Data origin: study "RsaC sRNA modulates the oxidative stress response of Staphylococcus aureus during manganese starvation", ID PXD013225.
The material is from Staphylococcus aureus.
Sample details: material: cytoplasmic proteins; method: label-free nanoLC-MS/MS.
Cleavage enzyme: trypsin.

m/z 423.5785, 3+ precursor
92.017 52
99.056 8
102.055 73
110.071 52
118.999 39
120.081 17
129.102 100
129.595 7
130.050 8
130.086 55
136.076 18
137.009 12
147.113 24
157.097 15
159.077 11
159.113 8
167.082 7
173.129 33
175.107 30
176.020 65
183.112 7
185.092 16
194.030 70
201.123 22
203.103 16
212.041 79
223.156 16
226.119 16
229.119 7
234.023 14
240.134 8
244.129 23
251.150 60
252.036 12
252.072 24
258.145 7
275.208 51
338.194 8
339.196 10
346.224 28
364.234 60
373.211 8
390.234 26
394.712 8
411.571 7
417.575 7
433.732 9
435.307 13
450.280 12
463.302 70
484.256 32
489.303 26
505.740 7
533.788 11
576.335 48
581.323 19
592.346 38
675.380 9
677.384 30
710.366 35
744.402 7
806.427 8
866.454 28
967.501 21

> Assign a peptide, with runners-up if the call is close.
#1 HLLVETSVDKK (secure)

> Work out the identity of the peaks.
imm. E at 102.06, imm. H at 110.07, y1-H2O+ at 129.10, y2-NH3++ at 129.60, y1-NH3+ at 130.09, y1+ at 147.11, a2+ at 223.16, b2+ at 251.15, y2+ at 275.21, b6-H2O++ at 338.19, y6++ at 339.20, b3-H2O+ at 346.22, b3+ at 364.23, y3-NH3+ at 373.21, y3+ at 390.23, y7-H2O++ at 394.71, parent-H2O+++ at 417.58, a4+ at 435.31, b4+ at 463.30, y4+ at 489.30, y5+ at 576.34, b5+ at 592.35, b6-H2O+ at 675.38, y6+ at 677.38, y7+ at 806.43

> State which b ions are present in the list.
b2, b3, b4 and b5.